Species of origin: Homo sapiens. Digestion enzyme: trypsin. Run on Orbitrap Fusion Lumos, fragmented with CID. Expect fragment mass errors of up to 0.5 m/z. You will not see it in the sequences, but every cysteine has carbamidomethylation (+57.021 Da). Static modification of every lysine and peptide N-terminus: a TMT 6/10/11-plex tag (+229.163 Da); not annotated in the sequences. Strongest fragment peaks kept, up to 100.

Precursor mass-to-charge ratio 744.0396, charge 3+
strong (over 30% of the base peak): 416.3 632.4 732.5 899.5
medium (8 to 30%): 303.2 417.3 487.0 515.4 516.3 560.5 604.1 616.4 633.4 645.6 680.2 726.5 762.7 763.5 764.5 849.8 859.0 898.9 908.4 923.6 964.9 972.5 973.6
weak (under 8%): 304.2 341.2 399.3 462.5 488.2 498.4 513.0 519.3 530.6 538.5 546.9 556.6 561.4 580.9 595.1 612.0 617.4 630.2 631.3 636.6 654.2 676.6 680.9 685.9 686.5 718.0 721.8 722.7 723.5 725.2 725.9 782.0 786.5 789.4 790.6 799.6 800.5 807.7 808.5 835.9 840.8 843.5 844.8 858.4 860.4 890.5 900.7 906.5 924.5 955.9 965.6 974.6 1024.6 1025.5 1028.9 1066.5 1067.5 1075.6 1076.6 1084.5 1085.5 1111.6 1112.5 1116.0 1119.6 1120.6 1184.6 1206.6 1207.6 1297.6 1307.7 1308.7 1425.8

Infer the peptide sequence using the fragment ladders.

The neutral mass calculated from the precursor m/z 744.0396 and charge 3+ is 2229.097 Da.

Stepping through the y ions from the C-terminus, beginning from water plus a proton (19.018):
y2 303.2: +284.2 = a gap (could be F + H, or H + M(+15.99), or Q + R, in either order)
y3 416.3: +113.1 = L/I
y4 515.4: +99.1 = V
y5 616.4: +101.0 = T
y6 763.5: +147.1 = F
y7 923.6: +160.1 = C(+57.02)
y8 1024.6: +101.0 = T
y9 1111.6: +87.0 = S
Final y -> MH+: 1118.5 = a gap (residues unknown)

b ladder, starting at 1.007 for a proton, read from the N-terminus:
b 519.3: +518.3 = a gap (could be C(+57.02) + E, after taking off the terminal +229.16, in either order)
b 632.4: +113.1 = L/I
b 786.5: +154.1 = a gap (could be G + P, in either order)
b 843.5: +57.0 = G
b 972.5: +129.0 = E
b 1119.6: +147.1 = F
b 1206.6: +87.0 = S
b 1307.7: +101.1 = T

From these steps alone: (518.3 Da)L(154.1 Da)GEFSTCFTVL(284.2 Da). I and L are not distinguished.

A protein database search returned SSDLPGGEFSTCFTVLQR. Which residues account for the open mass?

518.3: [TMT6plex]-SSD, 518.254 by calculation
154.1: PG, 154.074 by calculation
284.2: QR, 284.160 by calculation
Its calculated mass is 2229.094 Da, and the precursor gives 2229.097.

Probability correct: 0.99
Peak assignments:
  303.2 y2
  416.3 y3
  515.4 y4
  616.4 y5
  763.5 y6
  923.6 y7
  1024.6 y8
  1111.6 y9
  556.6 y9²⁺
  519.3 b3
  632.4 b4
  786.5 b6
  843.5 b7
  972.5 b8
  487.0 b8²⁺
  1119.6 b9
  560.5 b9²⁺
  1206.6 b10
  604.1 b10²⁺
  1307.7 b11
  908.4 b15²⁺
  964.9 b16²⁺
  498.4 y4-NH3
  645.6 b11-H2O²⁺
  898.9 b15-H2O²⁺
  417.3 y3 M+1
  516.3 y4 M+1
  617.4 y5 M+1
  633.4 b4 M+1
  764.5 y6 M+1
  973.6 b8 M+1